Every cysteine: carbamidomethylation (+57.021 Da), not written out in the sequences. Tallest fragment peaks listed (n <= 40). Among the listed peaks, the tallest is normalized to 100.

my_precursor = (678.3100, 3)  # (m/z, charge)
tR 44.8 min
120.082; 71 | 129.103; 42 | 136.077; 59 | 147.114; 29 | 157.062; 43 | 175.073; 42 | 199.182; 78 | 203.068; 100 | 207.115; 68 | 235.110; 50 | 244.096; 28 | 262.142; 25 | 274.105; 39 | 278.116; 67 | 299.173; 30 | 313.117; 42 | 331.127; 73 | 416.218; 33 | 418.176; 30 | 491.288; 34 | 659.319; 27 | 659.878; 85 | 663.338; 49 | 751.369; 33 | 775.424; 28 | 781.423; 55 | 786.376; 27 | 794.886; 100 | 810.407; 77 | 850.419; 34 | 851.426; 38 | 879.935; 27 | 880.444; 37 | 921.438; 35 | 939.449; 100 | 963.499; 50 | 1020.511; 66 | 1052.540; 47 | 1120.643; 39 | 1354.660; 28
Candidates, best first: {"SDAGISFSNTIEFGDTKDK at M+1": "very likely, 90%"}
Intensity explained: 65%
Protein: Cytoplasmic dynein 2 heavy chain 1 (DYNC2H1, Q8NCM8)
Measured neutral mass: 2031.908 Da (M+1 peak)
Ion assignments: 203.07 b2, 794.89 y14 2+, 939.45 y8, 810.41 y7, 331.13 b4, 120.08 imm. F, 207.12 SF-CO internal, 235.11 SF internal, 663.34 y6, 1052.54 y9, 129.10 y1-H2O, 175.07 a2, 313.12 b4-H2O, 274.11 b3, 851.43 y15 2+, 880.44 y16 2+ 13C, 921.44 y8-H2O, 491.29 y4, 751.37 y13 2+, 416.22 SNTI internal, 147.11 y1, 1354.66 y12, 244.10 DAG internal, 879.94 y16 2+, 786.38 y14-NH3 2+, 262.14 y2

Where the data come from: Species sampled: Homo sapiens. Digestion enzyme: trypsin. The fragments were produced by HCD.